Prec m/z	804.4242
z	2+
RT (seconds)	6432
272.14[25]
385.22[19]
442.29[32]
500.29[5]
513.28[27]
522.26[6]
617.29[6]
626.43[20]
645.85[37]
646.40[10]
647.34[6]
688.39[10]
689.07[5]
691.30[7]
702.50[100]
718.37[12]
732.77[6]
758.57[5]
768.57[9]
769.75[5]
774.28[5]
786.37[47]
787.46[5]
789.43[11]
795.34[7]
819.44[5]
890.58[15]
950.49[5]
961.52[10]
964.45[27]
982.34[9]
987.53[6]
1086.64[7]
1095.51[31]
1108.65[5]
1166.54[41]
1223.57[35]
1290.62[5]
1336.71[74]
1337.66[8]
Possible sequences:
* [Acetyl]-TIQDFATYIAGLPR, near certain, 99%
Modified residues: acetylation on the N-terminus
Calculated monoisotopic mass: 1606.8355 Da
Mass error: -1.0 ppm
Share of listed intensity explained: 60%
Cleavages seen: 10 of 13
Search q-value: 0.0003
Protein match: NTP pyrophosphohydrolase including oxidative damage repair enzyme (KY5_6768c, A0A291QJV1)
Protein positions: 2-15
Taxon: Streptomyces formicae
Observed mass: 1606.834 Da
Matched peaks:
mz,ion
1336.71,b12
1166.54,b10
1223.57,y11
442.29,y4
1095.51,b9
513.28,y5
964.45,b8-H2O
272.14,y2
626.43,y6
385.22,b3 or y3
890.58,y8
718.37,b6
789.43,y7
961.52,y9
982.34,b8
1337.66,b12 13C
795.34,parent-H2O(2+)
732.77,y13(2+)
1108.65,y10
819.44,b7
500.29,b4

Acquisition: Organism of origin: Streptomyces formicae. Sample conditions: material: whole-cell biomass; medium: SFM agar; time: 5 days growth. Digested with trypsin. MS instrument: Orbitrap Eclipse | fragmentation: CID. Expect fragment mass errors of up to 0.5 m/z.